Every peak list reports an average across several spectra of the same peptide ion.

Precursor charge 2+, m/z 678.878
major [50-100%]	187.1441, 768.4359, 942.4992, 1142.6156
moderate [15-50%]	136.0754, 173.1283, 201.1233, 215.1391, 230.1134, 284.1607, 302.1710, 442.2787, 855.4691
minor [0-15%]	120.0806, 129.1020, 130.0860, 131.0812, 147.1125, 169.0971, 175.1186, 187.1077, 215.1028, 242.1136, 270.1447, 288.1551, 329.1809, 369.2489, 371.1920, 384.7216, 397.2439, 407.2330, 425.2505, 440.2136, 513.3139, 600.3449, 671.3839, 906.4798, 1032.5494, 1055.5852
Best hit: TISISSPASAPIGR (prob. 0.99)
Modifications: none; Elemental formula: C58H101N17O20; Monoisotopic mass: 1355.7409 Da; Share of listed intensity explained: 84%; Backbone bonds with an ion: 10 of 13; Protein match: Protein-glutamine gamma-glutamyltransferase E (TGM3, Q08188); Residues: 97-110; Species: Homo sapiens; Order not fixed by the main ion series: T1-I2, P11-G13
Interpreted peaks: 169.0971 [int PA], 173.1283 [int IS-CO], 175.1186 [y1], 187.1441 [a2], 201.1233 [int IS], 215.1391 [b2], 230.1134 [int ASA], 270.1447 [int SIS-H2O], 284.1607 [b3-H2O], 288.1551 [int SIS], 302.1710 [b3], 384.7216 [y8^2], 397.2439 [b4-H2O], 425.2505 [y4-NH3], 442.2787 [y4], 513.3139 [y5], 600.3449 [y6], 671.3839 [y7], 768.4359 [y8], 855.4691 [y9], 942.4992 [y10], 1055.5852 [y11], 1142.6156 [y12]

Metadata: Species: Homo sapiens. The spectra were recorded with HCD fragmentation.